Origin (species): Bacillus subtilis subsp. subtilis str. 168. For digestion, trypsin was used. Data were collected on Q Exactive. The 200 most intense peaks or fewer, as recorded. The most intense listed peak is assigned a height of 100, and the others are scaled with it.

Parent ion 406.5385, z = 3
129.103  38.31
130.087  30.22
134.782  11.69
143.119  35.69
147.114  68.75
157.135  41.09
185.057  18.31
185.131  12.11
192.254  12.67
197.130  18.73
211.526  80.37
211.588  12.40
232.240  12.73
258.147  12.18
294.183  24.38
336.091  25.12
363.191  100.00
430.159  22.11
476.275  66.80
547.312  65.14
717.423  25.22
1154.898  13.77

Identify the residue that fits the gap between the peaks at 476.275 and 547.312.
Delta = 71.037; match: alanine (A) (residue mass 71.037).

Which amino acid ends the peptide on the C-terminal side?
K = lysine.

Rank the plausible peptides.
- AGDDAAGLAISEK (prob. 99%)

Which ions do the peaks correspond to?
147.114 y1, 363.191 y3, 476.275 y4, 547.312 y5, 717.423 y7, 430.159 b5, 129.103 y1-H2O, 130.087 y1-NH3, 258.147 y2-H2O, 157.135 internal LA-CO, 185.131 internal LA

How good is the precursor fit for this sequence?
Calculated m/z: 406.5385; error: +0.1 ppm.

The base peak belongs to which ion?
The signal at m/z 363.191 corresponds to y3, namely the last 3 residues (SEK), charge 1+.